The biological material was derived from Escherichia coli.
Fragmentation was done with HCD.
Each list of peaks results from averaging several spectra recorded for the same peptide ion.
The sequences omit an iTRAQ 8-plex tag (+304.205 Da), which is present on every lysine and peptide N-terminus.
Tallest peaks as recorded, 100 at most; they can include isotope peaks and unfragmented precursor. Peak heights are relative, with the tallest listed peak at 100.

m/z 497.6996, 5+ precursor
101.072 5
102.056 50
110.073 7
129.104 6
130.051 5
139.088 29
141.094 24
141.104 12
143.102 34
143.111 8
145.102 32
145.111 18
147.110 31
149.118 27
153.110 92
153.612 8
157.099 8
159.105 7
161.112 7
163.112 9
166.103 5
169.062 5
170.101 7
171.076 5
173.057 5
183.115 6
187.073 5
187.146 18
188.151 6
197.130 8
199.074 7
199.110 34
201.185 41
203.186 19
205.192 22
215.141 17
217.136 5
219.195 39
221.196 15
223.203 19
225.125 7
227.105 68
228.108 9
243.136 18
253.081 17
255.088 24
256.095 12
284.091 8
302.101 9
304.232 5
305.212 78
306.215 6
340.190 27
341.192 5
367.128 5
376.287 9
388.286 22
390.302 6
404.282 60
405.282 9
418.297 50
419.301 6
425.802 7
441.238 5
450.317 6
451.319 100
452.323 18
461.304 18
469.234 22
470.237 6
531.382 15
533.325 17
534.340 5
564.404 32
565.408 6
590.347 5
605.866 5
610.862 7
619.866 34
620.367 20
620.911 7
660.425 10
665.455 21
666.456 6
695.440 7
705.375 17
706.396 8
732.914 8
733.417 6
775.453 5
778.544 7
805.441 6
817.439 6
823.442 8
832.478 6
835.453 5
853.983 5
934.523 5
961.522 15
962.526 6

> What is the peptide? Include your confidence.
VEGDTKPELELTLK
Assignment confidence: 99%

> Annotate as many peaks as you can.
imm(E) 102.06
int EGD-H2O 284.09
int EGD 302.10
intact tag 305.21
intact tag M+1 306.22
int PEL 340.19
int PEL M+1 341.19
a1 376.29
b1 404.28
b1 M+1 405.28
y1 451.32
y1 M+1 452.32
int PELE 469.23
int PELE M+1 470.24
b2 533.33
y2 564.40
y2 M+1 565.41
b3 590.35
b6-H2O 2+ 610.86
b6 2+ 619.87
b6 2+ M+1 620.37
y3 665.46
y3 M+1 666.46
b4 705.38
int GDTK 706.40
b8 2+ 732.91
b8 2+ M+1 733.42
y4 778.54
b10 2+ 853.98

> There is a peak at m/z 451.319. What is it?
The m/z 451.319 peak is y1, meaning the last residue (K), charge 1+.

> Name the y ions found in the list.
y1, y2, y3 and y4.